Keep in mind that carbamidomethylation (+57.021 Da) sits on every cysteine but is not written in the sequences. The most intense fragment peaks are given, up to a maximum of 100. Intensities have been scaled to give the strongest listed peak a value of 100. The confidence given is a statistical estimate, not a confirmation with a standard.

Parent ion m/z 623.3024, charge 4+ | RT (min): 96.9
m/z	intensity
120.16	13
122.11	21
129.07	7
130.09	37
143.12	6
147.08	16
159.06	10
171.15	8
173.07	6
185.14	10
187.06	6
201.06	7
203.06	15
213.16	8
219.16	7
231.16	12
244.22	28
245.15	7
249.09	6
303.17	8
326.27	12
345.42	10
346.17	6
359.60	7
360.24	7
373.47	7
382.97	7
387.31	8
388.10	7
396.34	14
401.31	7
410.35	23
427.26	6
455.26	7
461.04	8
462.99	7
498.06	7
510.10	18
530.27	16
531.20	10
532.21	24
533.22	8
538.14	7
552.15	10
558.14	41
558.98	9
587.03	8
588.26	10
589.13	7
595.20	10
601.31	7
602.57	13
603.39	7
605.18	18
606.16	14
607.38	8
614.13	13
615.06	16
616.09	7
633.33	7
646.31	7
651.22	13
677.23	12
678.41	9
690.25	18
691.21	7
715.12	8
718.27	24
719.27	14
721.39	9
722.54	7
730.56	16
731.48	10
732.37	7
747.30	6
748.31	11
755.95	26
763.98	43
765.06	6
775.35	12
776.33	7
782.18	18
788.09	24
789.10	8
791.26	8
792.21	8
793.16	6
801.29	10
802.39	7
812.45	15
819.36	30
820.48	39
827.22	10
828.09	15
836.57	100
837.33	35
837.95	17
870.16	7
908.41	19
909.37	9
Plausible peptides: {"YRPDWTPDSTHLICAFANTPK": 0.99}
Chemical formula: C112H164N30O33S | Precursor error: +0.3 ppm | Intensity explained: 36% | Bond coverage: 11 of 20 | From protein: DNA repair protein XRCC1 (Xrcc1, Q60596) | Observed mass: 2489.180 Da | Order taken from the database: Y1-D4, S9-I13, A15-F16, A17-N18
Labelled peaks: 147.08 [y1 +K] | 244.22 [y2 +P] | 173.07 [y3++ +T] | 530.27 [y5 +AN] | 748.31 [y7 +AF] | 908.41 [y8 +C] | 730.56 [y13++] | 788.09 [y14++ +D] | 836.57 [y15++ +P] | 558.14 [y15+++] | 532.21 [b4] | 718.27 [b5 +W] | 819.36 [b6 +T] | 410.35 [b6++] | 129.07 [y1-H2O] | 130.09 [y1-NH3] | 303.17 [b2-NH3] | 120.16 [Imm-F] | 159.06 [Imm-W] | 533.22 [b4 isotope] | 719.27 [b5 isotope] | 909.37 [y8 isotope]

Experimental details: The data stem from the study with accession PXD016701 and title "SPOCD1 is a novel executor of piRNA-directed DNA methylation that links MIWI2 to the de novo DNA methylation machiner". Derived from Mus musculus. Sample conditions: material: foetal testis; time: embryonic day 16.5; genotype: Spocd1 HA-tagged (Spocd1HA/+); treatment: benzonase; extract: anti-HA immunoprecipitation. The digest was prepared with trypsin. Peptides were fragmented with HCD and the spectra were recorded on Orbitrap Fusion Lumos. The fragment scans are low resolution (about ±0.5 m/z).